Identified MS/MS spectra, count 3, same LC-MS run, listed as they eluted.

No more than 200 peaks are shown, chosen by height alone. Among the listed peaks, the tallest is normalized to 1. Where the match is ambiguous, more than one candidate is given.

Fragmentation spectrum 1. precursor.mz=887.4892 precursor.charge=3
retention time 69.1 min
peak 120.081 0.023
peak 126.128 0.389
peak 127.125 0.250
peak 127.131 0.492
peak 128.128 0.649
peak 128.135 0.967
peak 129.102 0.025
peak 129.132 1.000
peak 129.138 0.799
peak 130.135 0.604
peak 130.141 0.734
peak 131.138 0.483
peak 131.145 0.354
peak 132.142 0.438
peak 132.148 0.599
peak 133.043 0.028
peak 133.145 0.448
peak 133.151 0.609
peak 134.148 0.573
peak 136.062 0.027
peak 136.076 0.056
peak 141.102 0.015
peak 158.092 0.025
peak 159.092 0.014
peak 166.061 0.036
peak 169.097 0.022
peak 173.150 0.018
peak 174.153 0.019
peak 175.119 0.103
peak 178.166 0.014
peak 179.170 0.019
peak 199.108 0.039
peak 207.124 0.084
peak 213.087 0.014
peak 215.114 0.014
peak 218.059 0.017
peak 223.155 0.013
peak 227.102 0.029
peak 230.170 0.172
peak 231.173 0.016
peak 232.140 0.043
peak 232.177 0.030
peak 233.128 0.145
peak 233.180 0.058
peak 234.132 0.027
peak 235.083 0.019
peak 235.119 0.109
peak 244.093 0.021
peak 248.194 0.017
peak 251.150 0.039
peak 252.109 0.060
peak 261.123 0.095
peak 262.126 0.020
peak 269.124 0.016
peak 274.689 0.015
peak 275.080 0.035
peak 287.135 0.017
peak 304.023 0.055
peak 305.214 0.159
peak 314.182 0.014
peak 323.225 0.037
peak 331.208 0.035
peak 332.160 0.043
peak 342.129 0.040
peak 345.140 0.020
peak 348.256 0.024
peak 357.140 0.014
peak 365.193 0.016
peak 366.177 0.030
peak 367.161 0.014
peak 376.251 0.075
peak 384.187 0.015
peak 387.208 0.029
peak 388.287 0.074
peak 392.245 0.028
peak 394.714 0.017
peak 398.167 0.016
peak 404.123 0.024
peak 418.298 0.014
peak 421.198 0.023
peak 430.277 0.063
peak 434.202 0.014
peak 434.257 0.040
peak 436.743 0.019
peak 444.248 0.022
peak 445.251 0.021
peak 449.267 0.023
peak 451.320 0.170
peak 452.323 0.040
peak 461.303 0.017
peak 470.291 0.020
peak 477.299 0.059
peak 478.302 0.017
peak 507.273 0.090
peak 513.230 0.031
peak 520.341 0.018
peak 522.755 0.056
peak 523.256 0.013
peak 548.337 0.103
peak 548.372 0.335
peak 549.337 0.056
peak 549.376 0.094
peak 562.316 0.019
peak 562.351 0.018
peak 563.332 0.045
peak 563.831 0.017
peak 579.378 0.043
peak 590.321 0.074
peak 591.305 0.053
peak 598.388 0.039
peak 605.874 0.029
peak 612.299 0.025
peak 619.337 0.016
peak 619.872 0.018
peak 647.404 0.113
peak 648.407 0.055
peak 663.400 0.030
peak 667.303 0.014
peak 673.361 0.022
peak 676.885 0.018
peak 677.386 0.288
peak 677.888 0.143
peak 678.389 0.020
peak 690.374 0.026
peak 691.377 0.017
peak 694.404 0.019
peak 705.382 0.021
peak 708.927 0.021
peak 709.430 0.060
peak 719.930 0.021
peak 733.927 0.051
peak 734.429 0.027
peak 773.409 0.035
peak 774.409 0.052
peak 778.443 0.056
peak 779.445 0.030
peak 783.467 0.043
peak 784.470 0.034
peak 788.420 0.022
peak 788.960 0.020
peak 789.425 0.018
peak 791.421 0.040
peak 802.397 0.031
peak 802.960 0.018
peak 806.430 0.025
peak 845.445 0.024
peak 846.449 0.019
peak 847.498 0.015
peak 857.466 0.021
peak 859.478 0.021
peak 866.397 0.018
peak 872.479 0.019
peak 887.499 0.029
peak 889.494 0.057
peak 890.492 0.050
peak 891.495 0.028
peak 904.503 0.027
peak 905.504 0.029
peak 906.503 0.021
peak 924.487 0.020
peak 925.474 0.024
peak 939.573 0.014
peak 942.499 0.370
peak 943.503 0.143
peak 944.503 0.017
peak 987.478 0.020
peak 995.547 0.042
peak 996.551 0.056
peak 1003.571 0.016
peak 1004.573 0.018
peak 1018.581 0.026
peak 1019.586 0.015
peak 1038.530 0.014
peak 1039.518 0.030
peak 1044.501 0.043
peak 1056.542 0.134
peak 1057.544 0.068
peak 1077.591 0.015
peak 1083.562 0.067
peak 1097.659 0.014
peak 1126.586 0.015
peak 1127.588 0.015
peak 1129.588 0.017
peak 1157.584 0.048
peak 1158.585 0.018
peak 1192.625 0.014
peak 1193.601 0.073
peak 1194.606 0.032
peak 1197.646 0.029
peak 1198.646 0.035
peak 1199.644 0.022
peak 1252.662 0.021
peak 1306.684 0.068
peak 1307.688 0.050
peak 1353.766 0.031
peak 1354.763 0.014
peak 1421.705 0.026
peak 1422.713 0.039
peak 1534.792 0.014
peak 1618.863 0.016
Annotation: 175.119 -> y1 +R; 232.140 -> y2 +G; 331.208 -> y3 +V; 430.277 -> y4 +V; 673.361 -> y6 +NE; 774.409 -> y7 +T; 845.445 -> y8 +A; 942.499 -> y9 +P; 1056.542 -> y10 +N; 1193.601 -> y11 +H; 1306.684 -> y12 +I; 1421.705 -> y13 +D; 1534.792 -> y14 +I; 392.245 -> b1 +(tmtpro)-S; 507.273 -> b2 +D; 939.573 -> b3 +K(tmtpro); 470.291 -> b3++; 563.332 -> b4++ +W; 619.872 -> b5++ +I; 1353.766 -> b6 +D; 677.386 -> b6++; 733.927 -> b7++ +I; 859.478 -> b9++ +HN; 158.092 -> y1-NH3; 215.114 -> y2-NH3; 314.182 -> y3-NH3; 924.487 -> y9-H2O; 925.474 -> y9-NH3; 1038.530 -> y10-H2O; 1039.518 -> y10-NH3; 269.124 -> int(ATN-H2O); 287.135 -> int(ATN); 345.140 -> int(TNE); 365.193 -> int(IHN); 366.177 -> int(DIH); 384.187 -> int(NPAT); 513.230 -> int(PATNE); 612.299 -> int(PATNEV); 847.498 -> int(DK(tmtpro)WI); 159.092 -> Imm-W; 305.214 -> cleaved tag; 126.128 -> reporter; 127.125 -> reporter; 127.131 -> reporter; 128.128 -> reporter; 128.135 -> reporter; 129.132 -> reporter; 129.138 -> reporter; 130.135 -> reporter; 130.141 -> reporter; 131.138 -> reporter; 131.145 -> reporter; 132.142 -> reporter; 132.148 -> reporter; 133.145 -> reporter; 133.151 -> reporter; 134.148 -> reporter; 563.831 -> b4++ M+1; 677.888 -> b6++ M+1; 678.389 -> b6++ M+2; 734.429 -> b7++ M+1; 846.449 -> y8 M+1; 943.503 -> y9 M+1; 944.503 -> y9 M+2; 1057.544 -> y10 M+1; 1194.606 -> y11 M+1; 1307.688 -> y12 M+1; 1354.763 -> b6 M+1; 1422.713 -> y13 M+1
What it could be:
#1 (tmtpro)-SDK(tmtpro)WIDIHNPATNEVVGR as its M+1 isotope, probability 99%
Bonds covered: 16 of 17
Protein match: Methylmalonate-semialdehyde/malonate-semialdehyde dehydrogenase [acylating], mitochondrial (Aldh6a1, Q02253)

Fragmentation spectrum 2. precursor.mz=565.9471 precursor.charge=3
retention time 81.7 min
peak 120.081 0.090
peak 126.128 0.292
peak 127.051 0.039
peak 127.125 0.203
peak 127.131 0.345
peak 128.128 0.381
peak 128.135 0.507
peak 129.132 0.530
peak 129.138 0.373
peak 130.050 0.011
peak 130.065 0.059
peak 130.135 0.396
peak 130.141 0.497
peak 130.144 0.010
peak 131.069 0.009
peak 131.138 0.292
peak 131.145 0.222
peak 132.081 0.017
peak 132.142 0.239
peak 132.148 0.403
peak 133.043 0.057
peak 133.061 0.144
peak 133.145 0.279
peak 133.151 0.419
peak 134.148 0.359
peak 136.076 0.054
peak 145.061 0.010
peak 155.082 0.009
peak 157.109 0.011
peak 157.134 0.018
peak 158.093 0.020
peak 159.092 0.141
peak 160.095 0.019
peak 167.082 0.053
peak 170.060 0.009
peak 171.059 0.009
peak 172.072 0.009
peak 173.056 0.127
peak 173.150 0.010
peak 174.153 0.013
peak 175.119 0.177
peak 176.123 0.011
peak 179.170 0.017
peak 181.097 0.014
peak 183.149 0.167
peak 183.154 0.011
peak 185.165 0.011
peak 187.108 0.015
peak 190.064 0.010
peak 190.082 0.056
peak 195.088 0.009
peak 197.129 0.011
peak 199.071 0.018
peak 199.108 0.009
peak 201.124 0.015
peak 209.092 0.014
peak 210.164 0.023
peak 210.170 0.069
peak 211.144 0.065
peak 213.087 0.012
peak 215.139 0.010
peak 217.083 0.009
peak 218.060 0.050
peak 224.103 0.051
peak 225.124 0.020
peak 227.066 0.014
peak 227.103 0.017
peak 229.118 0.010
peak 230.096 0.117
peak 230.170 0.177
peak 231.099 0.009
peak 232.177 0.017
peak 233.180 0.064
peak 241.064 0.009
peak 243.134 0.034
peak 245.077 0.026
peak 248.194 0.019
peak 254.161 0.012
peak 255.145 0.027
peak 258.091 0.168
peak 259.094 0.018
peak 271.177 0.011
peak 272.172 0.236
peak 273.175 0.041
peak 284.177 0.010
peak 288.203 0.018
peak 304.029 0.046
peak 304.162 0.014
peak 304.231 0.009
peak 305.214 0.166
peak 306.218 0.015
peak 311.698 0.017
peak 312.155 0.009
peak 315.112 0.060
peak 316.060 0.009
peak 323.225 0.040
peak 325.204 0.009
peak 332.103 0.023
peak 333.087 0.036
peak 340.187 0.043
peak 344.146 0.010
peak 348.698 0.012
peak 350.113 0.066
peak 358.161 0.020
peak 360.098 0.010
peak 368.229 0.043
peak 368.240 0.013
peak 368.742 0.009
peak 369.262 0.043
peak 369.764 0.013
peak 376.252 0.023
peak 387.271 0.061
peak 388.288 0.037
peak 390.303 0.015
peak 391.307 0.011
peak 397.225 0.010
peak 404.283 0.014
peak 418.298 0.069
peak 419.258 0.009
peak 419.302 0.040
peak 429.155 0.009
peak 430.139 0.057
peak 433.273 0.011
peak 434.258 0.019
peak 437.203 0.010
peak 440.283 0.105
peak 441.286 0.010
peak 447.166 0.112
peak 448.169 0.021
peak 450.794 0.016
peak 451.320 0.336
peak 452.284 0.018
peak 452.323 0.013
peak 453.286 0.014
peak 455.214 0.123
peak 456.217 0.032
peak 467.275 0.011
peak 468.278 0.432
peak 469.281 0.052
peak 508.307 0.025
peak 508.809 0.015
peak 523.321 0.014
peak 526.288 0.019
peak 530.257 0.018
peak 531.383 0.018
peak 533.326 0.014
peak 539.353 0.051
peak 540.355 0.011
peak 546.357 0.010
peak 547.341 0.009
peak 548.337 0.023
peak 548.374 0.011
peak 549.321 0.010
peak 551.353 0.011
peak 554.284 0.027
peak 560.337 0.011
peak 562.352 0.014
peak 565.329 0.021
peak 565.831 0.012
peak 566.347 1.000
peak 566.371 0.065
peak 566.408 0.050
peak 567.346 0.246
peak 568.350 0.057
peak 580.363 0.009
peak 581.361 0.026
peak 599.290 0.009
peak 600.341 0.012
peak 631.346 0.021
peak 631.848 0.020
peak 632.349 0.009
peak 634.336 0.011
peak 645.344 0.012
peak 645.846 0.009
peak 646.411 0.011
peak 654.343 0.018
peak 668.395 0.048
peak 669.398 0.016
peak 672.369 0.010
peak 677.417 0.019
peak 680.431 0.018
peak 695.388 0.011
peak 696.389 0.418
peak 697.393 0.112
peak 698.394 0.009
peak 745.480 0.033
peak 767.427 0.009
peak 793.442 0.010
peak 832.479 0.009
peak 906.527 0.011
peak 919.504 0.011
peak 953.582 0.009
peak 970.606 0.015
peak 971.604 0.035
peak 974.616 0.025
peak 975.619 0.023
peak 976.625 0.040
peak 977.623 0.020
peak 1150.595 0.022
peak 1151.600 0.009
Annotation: 190.082 -> y2 +GN; 350.113 -> y3 +C(cam); 447.166 -> y4 +P; 468.278 -> b1 +(tmtpro)-Y; 696.389 -> b3 +VE; 793.442 -> b4 +P; 906.527 -> b5 +I; 1150.595 -> b7 +ED; 172.072 -> y2-H2O; 173.056 -> y2-NH3; 332.103 -> y3-H2O; 333.087 -> y3-NH3; 429.155 -> y4-H2O; 430.139 -> y4-NH3; 440.283 -> a1; 539.353 -> a2; 668.395 -> a3; 312.155 -> int(DVP); 315.112 -> int(PC(cam)G); 340.187 -> int(EPI); 344.146 -> int(EDV); 358.161 -> int(IED); 455.214 -> int(PIED); 554.284 -> int(PIEDV); 133.043 -> Imm-C(cam); 136.076 -> Imm-Y; 305.214 -> cleaved tag; 126.128 -> reporter; 127.125 -> reporter; 127.131 -> reporter; 128.128 -> reporter; 128.135 -> reporter; 129.132 -> reporter; 129.138 -> reporter; 130.135 -> reporter; 130.141 -> reporter; 130.144 -> reporter; 131.138 -> reporter; 131.145 -> reporter; 132.142 -> reporter; 132.148 -> reporter; 133.145 -> reporter; 133.151 -> reporter; 134.148 -> reporter; 306.218 -> cleaved tag M+1; 441.286 -> a1 M+1; 448.169 -> y4 M+1; 456.217 -> int(PIED) M+1; 469.281 -> b1 M+1; 540.355 -> a2 M+1; 669.398 -> a3 M+1; 697.393 -> b3 M+1; 698.394 -> b3 M+2; 1151.600 -> b7 M+1
What it could be:
#1 (tmtpro)-YVEPIEDVPC(cam)GN, probability 99%
Bonds covered: 8 of 11
Protein match: Elongation factor 2 (Eef2, P05197)

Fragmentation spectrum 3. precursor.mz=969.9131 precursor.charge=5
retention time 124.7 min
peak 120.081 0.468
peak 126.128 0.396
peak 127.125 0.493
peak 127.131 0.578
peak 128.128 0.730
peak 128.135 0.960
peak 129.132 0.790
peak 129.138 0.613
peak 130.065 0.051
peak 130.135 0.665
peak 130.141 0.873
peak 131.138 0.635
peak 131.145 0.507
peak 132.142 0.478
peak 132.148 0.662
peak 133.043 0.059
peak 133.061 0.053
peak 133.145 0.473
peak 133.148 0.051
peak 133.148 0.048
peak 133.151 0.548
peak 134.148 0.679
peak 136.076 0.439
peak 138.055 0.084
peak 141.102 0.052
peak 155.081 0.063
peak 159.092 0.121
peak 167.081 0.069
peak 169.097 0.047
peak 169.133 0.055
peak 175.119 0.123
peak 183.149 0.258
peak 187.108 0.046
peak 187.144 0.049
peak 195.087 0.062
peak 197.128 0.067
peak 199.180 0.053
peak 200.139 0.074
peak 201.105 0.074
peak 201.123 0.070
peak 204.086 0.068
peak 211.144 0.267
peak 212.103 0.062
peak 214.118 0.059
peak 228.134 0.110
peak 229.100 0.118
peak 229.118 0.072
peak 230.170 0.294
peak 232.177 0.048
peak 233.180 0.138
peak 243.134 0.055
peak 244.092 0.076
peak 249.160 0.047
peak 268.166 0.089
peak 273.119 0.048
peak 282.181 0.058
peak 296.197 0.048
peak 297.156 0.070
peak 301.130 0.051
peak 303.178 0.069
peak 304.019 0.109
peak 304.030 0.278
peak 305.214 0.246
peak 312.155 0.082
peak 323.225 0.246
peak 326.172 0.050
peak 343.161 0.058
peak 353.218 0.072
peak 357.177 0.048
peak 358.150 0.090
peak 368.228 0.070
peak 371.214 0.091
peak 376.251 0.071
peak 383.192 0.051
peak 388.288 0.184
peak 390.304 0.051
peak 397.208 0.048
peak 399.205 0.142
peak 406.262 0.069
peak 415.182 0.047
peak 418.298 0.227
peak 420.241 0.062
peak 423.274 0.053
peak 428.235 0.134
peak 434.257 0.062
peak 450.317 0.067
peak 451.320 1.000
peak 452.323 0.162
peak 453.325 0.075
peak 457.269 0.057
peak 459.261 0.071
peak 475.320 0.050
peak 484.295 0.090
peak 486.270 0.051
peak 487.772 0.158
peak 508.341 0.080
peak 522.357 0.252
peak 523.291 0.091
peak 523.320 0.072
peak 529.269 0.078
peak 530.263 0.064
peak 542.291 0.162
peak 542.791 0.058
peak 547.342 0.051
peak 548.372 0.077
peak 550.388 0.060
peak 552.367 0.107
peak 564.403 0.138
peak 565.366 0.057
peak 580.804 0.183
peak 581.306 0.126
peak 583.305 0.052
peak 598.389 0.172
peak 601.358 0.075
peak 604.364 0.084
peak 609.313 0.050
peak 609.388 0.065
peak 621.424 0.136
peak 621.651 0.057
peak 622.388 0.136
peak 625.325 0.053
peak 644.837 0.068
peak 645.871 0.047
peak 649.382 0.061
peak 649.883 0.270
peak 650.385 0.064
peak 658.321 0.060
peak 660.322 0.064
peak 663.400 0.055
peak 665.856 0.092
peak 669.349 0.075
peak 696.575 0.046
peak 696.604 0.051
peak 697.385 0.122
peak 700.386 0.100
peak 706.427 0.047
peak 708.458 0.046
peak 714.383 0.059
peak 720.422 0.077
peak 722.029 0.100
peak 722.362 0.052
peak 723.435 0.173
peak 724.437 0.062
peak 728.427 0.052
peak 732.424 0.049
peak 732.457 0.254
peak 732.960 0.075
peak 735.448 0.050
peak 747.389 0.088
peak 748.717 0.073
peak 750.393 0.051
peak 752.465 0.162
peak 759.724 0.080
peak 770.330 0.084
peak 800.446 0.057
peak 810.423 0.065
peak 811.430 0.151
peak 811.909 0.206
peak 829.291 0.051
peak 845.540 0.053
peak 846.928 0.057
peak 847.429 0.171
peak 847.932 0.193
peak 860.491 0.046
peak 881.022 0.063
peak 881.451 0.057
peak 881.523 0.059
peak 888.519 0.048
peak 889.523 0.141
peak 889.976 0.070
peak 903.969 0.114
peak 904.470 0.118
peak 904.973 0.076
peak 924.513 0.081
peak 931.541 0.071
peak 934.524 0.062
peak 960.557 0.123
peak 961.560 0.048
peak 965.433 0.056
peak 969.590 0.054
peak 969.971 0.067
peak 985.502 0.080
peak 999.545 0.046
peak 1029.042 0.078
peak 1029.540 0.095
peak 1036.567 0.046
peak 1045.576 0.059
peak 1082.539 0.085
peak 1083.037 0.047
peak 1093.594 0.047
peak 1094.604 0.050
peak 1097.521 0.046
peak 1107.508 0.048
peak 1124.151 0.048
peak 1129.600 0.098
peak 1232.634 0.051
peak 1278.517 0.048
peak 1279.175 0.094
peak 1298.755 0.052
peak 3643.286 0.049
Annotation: 451.320 -> y1 +K(tmtpro); 522.357 -> y2 +A; 621.424 -> y3 +V; 752.465 -> y4 +M; 889.523 -> y5 +H; 960.557 -> y6 +A; 700.386 -> y10++; 1029.042 -> y16++; 376.251 -> b1 +(tmtpro)-A; 523.320 -> b2 +F; 622.388 -> b3 +V; 723.435 -> b4 +T; 860.491 -> b5 +H; 459.261 -> b6++ +G; 487.772 -> b7++ +G; 1045.576 -> b8 +A; 523.291 -> b8++; 580.804 -> b9++ +N(deam); 609.313 -> b10++ +G; 665.856 -> b11++ +L; 747.389 -> b12++ +Y; 811.909 -> b13++ +E; 847.429 -> b14++ +A; 903.969 -> b15++ +I; 985.502 -> b16++ +Y; 1082.539 -> b18++ +HG; 722.029 -> b18+++; 759.724 -> b19+++ +I; 244.092 -> int(GAN(deam)); 268.166 -> int(GIP); 343.161 -> int(DNI); 357.177 -> int(AN(deam)GL); 358.150 -> int(YHG); 399.205 -> int(GIPM); 530.263 -> int(PLFGD); 658.321 -> int(PLFGDQ); 120.081 -> Imm-F; 136.076 -> Imm-Y; 305.214 -> cleaved tag; 126.128 -> reporter; 127.125 -> reporter; 127.131 -> reporter; 128.128 -> reporter; 128.135 -> reporter; 129.132 -> reporter; 129.138 -> reporter; 130.135 -> reporter; 130.141 -> reporter; 131.138 -> reporter; 131.145 -> reporter; 132.142 -> reporter; 132.148 -> reporter; 133.145 -> reporter; 133.148 -> reporter; 133.148 -> reporter; 133.151 -> reporter; 134.148 -> reporter; 452.323 -> y1 M+1; 453.325 -> y1 M+2; 581.306 -> b9++ M+1; 722.362 -> b18+++ M+1; 724.437 -> b4 M+1; 847.932 -> b14++ M+1; 904.470 -> b15++ M+1; 904.973 -> b15++ M+2; 961.560 -> y6 M+1; 1029.540 -> y16++ M+1; 1083.037 -> b18++ M+1
What it could be:
#1 (tmtpro)-AFVTHGGAN(deam)GLYEAIYHGIPMIGIPLFGDQPDNIAHMVAK(tmtpro) as its M+1 isotope, probability 90%
Bonds covered: 26 of 39

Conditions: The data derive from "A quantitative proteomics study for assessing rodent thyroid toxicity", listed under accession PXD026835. Species: Rattus norvegicus. Male Wistar rats were fed the direct thyroid toxicant propylthiouracil or the indirect toxicant phenytoin at two doses for 2 or 4 weeks, or 4 weeks plus 2 weeks recovery, with vehicle-diet controls, to study thyroid toxicity by multi-omics. Liver and thyroid proteomes were measured in TMTpro 16-plex mixes, each combining treatment groups, controls and a pooled reference. The runs here are the two fractions of one liver TMT mix. Sample details: strain: Wistar (RjHan:WI), male; material: liver; fraction: 2. Proteins were cut into peptides with trypsin. Acquisition details: instrument Q Exactive HF, fragmentation HCD.